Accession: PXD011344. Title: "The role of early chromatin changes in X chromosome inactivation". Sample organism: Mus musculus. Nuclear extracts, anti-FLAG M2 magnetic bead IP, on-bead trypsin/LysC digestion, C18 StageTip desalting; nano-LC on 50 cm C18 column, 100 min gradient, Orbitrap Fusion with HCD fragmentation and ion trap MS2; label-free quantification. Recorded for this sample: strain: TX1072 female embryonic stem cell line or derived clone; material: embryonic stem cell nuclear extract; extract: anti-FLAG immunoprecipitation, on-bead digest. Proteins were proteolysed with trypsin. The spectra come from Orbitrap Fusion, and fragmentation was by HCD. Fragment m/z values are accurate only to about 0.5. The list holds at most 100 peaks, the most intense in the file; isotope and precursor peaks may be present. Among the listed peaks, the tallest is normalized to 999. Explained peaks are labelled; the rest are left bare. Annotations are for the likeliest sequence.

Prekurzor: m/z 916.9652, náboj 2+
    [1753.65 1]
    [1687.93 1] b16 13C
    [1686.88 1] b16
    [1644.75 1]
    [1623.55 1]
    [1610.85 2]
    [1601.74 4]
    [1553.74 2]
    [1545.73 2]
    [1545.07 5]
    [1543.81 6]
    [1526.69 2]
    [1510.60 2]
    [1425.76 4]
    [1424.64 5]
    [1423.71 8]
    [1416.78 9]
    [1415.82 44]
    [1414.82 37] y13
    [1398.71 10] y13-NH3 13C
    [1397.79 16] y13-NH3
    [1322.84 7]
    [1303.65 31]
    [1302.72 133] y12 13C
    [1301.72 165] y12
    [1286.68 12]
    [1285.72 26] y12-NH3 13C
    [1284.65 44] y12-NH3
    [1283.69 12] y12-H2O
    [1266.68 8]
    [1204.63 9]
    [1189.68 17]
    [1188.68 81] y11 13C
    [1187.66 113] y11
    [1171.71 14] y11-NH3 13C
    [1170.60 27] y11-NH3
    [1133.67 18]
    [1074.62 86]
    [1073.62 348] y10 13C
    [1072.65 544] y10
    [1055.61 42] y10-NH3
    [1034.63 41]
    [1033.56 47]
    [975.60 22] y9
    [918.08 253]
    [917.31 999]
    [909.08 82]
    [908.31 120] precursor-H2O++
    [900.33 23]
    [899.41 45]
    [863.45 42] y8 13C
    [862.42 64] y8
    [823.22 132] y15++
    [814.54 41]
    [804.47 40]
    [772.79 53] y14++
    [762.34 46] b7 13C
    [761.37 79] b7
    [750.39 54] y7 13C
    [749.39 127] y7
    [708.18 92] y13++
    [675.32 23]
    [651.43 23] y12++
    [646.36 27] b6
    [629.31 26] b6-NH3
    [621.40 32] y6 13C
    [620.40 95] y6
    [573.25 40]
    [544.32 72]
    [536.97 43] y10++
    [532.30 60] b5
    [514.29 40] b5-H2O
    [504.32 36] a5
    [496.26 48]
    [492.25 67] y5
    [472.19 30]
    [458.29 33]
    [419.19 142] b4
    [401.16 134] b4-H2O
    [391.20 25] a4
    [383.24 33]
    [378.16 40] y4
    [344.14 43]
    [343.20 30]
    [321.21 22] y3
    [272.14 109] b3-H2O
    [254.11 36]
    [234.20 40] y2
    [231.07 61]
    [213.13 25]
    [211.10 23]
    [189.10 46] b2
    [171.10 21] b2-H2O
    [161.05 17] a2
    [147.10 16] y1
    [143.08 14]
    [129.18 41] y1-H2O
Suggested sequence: STTELNDPLIEKNGSSK
Chance of being right: 99%
Modifications: none
Molecular formula: C76H129N21O31
Monoisotopic mass: 1831.9163 Da
Precursor mass error: -0.3 ppm
Matched intensity: 60%
Backbone bonds with an ion: 15 of 16
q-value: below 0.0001
Protein's organism: Mus musculus
Measured neutral mass: 1831.916 Da
Stretches of unproven order: S1-T2